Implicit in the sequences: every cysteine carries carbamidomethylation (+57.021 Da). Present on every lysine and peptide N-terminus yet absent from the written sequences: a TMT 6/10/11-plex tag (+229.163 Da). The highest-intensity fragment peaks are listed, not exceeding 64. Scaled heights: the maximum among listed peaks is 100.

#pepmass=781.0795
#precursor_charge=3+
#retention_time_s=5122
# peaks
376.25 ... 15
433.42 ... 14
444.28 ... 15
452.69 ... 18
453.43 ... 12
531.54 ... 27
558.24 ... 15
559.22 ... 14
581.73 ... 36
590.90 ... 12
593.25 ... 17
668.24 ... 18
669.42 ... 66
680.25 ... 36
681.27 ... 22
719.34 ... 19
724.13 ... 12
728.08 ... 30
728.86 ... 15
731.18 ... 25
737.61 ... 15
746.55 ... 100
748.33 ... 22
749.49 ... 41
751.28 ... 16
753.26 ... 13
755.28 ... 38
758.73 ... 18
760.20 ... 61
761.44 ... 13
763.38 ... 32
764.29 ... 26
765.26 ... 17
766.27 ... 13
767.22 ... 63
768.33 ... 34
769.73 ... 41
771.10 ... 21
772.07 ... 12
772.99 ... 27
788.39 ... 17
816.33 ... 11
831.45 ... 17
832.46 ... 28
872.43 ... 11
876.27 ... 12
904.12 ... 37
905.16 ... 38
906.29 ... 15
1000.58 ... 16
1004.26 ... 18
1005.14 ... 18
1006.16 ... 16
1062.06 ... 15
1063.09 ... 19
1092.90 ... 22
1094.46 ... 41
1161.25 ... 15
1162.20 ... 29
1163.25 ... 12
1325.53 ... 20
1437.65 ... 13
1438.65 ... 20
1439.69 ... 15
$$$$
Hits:
1) IIYEQEGVYIHSSCGK (confidence 99%)
Modifications: only the fixed ones
Molecular formula: C99[13C]8H167N23[15N]2O31S
Share of listed intensity explained: 25%
Backbone bonds with an ion: 9 of 15
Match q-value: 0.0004
Protein match: TBC1 domain family member 15 (TBC1D15, Q8TC07)
Fragment ions:
ion	m/z
y1	376.25
y2	433.42
y6(2+)	452.69
b8(2+) or y8-H2O(2+)	581.73
y8(2+)	590.90
y3	593.25
y4	680.25
b10(2+)	719.34
b4	748.33
y5	767.22
y5 isotope	768.33
y12-H2O(2+) or b11(2+)	788.39
b12(2+)	831.45
b5	876.27
y6	904.12
b10	1437.65

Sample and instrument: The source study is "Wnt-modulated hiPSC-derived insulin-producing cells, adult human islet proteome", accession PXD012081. Species of origin: Homo sapiens. Cells and islets lysed, FASP digestion, TMT 11-plex labelling, offline basic pH reversed-phase fractionation into 12 fractions; nanoLC (Accucore C18, 2.5 h gradient) on Orbitrap Fusion with multi-notch SPS-MS3 quantification. Experimental condition: run type: fraction series; material: hiPSC-derived pancreatic endocrine cells and adult pancreatic islets (mixed in TMT pool); extract: basic pH reversed-phase peptide fraction. Protein digestion was performed with trypsin. Spectra were acquired by CID fragmentation; the instrument was Orbitrap Fusion. Fragment m/z values are accurate only to about 0.5.